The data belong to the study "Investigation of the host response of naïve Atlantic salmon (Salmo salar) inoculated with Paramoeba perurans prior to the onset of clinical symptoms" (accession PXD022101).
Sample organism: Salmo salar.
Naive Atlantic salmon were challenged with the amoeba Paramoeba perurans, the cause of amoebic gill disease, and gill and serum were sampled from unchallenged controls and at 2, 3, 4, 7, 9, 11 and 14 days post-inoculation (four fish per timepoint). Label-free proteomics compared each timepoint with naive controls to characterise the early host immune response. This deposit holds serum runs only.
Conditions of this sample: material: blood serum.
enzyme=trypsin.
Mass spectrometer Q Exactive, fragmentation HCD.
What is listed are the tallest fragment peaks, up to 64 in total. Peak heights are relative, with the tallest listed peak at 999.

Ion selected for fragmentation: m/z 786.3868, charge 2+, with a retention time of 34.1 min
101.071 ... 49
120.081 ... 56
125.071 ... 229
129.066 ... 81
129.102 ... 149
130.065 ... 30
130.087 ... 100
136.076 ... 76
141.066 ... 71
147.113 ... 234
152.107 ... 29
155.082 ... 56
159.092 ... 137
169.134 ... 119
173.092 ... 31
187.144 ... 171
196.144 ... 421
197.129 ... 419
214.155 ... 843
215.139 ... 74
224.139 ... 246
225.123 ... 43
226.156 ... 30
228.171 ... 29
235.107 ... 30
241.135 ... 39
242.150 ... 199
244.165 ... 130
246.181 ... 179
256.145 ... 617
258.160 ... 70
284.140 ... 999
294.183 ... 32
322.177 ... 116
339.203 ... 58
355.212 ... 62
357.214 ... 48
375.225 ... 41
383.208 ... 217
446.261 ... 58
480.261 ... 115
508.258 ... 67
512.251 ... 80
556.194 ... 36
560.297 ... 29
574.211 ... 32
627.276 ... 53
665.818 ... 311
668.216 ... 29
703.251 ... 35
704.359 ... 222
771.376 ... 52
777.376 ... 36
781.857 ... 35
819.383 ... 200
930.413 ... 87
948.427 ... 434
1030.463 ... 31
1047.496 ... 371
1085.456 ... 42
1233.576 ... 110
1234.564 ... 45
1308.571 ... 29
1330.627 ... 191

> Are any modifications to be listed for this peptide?
Nope.

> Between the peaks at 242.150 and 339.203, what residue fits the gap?
The peaks are 97.053 apart, matching proline (P) with residue mass 97.053.

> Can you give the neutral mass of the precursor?
Evaluating 2 × (m/z − 1.00728) gives 1570.759 Da.

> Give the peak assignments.
147.113,y1 +K
246.181,y2 +V
375.225,y3 +E
446.261,y4 +A
704.359,y7 +GSN
819.383,y8 +D
948.427,y9 +E
1047.496,y10 +V
1233.576,y11 +W
1330.627,y12 +P
665.818,y12^2
242.150,b2 +QL
339.203,b3 +P
129.102,y1-18
130.087,y1-17
228.171,y2-18
357.214,y3-18
930.413,y9-18
1030.463,y10-17
224.139,b2-18
225.123,b2-17
322.177,b3-17
508.258,b4-17
101.071,a1
214.155,a2
256.145,int PW-28
284.140,int PW
383.208,int PWV
512.251,int PWVE
627.276,int PWVED
159.092,W immonium

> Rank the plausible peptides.
* QLPWVEDGSNAEVK - very strong, 99%

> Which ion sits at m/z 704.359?
That peak, m/z 704.359, is y7: the last 7 residues (GSNAEVK), charge 1+.

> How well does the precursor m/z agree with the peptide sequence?
The calculated m/z equals 786.3886; accordingly, the error equals -2.3 ppm.

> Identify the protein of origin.
Hepatocyte growth factor-like protein isoform X1 (LOC106566001, A0A1S3LE48), residues 81 to 94 (not unique: other genes encoding it, 1).